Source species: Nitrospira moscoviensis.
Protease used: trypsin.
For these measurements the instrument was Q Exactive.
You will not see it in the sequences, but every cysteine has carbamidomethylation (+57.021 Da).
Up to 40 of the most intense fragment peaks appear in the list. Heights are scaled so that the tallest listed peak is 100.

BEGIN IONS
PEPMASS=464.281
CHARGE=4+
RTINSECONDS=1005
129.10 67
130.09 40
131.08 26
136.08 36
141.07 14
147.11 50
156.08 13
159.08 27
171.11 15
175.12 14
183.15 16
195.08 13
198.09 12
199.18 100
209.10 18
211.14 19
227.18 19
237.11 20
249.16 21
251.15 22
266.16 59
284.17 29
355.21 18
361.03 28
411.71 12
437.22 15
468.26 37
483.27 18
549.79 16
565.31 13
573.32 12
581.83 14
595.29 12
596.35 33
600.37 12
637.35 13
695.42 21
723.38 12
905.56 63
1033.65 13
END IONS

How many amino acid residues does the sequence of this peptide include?
It contains 17 residues.

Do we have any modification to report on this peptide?
No.

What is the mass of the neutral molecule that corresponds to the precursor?
Using (m/z − 1.00728) × 4, the mass is 1853.095 Da.

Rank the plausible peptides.
ILGTGELHKPLVIQAHK [firm, 99%]

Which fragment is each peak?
{"a2": 199.18, "y1-18": 129.10, "y8": 905.56, "y2-18": 266.16, "y1": 147.11, "y1-17": 130.09, "y5": 596.35, "y2": 284.17, "internal GT": 159.08, "internal GT-28": 131.08, "y6": 695.42, "internal PL": 211.14, "b2": 227.18, "y4": 483.27, "y3": 355.21, "internal AH": 209.10, "internal PL-28": 183.15, "internal LG": 171.11, "internal GELH": 437.22, "internal GT-18": 141.07, "y9": 1033.65}